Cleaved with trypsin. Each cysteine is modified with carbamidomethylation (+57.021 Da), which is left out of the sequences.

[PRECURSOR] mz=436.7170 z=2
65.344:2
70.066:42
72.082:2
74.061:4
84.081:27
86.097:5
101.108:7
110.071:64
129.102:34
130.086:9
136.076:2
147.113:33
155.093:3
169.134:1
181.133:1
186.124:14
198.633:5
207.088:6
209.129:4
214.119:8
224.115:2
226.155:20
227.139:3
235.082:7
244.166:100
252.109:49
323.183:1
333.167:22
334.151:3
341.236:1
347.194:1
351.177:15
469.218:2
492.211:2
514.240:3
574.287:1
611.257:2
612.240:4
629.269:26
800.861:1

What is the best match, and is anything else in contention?
HNVYDPK
Probability correct: 0.99
Next best: -

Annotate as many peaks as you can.
y2 (244.166), imm H (110.071), b2 (252.109), imm P (70.066), y1-H2O (129.102), y1 (147.113), imm K-NH3 (84.081), b5 (629.269), b3-H2O (333.167), y2-H2O (226.155), b3 (351.177), NV-CO internal (186.124), y1-NH3 (130.086), NV internal (214.119), imm K (101.108), b2-NH3 (235.082), b5-NH3 (612.240), y2-NH3 (227.139), b3-NH3 (334.151), b4 (514.240), imm V (72.082), NVYD internal (492.211), imm Y (136.076), a2 (224.115), b5-H2O (611.257), a3 (323.183)